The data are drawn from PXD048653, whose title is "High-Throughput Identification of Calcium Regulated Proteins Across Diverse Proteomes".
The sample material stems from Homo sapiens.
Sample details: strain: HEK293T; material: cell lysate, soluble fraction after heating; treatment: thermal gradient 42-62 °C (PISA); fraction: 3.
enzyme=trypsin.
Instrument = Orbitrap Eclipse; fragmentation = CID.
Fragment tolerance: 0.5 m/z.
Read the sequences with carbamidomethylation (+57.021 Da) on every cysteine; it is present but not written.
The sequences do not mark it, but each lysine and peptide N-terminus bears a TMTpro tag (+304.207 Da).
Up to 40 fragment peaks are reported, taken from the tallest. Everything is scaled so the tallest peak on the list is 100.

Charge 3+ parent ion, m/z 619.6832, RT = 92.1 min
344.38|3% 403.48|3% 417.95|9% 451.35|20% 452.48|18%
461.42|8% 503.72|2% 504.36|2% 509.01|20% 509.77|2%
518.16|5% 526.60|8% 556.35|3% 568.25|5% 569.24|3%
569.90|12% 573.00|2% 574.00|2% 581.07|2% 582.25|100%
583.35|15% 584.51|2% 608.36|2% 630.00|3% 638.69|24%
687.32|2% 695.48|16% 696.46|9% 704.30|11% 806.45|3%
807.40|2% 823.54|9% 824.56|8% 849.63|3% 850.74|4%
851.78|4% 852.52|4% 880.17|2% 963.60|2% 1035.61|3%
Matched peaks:
| m/z | ion |
|---|---|
| 451.35 | y1+ +K |
| 582.25 | y2+ +M |
| 695.48 | y3+ +I |
| 823.54 | y4+ +Q |
| 556.35 | b2+ +NH |
| 687.32 | b3+ +M |
| 344.38 | b3++ |
| 417.95 | b4++ +F |
| 461.42 | b5++ +S |
| 638.69 | b8++ +IQI |
| 704.30 | b9++ +M |
| 509.01 | b6-H2O++ |
| 573.00 | b7-H2O++ |
| 583.35 | y2+ isotope |
| 696.46 | y3+ isotope |
Likeliest peptide: NHMFSIQIMK
Confidence in the match: 99%
Modified residues: only the fixed ones; Molecular formula: C71[13C]14H139N17[15N]4O20S2; Calculated mass: 1856.0298 Da; Mass error: -1.1 ppm; Backbone bonds with an ion: 8 of 9; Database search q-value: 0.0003; Protein: Ral GTPase-activating protein subunit alpha-1 (RALGAPA1, Q6GYQ0); Position in protein: 1938-1947; Organism: Homo sapiens; Observed mass: 1856.028 Da